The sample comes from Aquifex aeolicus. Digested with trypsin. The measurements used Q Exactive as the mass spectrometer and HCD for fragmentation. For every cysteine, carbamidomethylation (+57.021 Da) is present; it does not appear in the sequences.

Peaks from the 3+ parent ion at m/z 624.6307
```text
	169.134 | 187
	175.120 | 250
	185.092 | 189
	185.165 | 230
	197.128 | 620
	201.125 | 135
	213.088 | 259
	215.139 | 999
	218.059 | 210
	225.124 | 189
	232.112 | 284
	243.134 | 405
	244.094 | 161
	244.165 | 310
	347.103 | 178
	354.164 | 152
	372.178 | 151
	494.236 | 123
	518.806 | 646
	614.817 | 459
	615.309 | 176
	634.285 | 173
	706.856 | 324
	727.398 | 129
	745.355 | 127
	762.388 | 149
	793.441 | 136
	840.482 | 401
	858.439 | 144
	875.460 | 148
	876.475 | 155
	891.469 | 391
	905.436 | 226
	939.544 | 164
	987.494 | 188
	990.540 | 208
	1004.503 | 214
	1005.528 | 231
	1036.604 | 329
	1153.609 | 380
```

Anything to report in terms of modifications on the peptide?
Modifications to report: none.

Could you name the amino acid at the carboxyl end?
Arginine [R].

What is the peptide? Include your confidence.
#1 GCEICVYVCSDLLKR 99%

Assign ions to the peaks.
175.120 [y1] | 218.059 [b2] | 347.103 [b3] | 706.856 [y11^2+] | 891.469 [y7] | 990.540 [y8] | 1153.609 [y9]

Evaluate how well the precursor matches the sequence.
A theoretical m/z of 624.6319 puts the error at -2.0 ppm.

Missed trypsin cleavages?
Missed sites: 1, after K14.

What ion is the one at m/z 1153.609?
You are looking at y9 at m/z 1153.609, which corresponds to the last 9 residues (YVCSDLLKR), charge 1+.

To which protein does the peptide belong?
Ferredoxin oxidoreductase 2 subunit ForD (forD2, O67232), residues 48 to 62.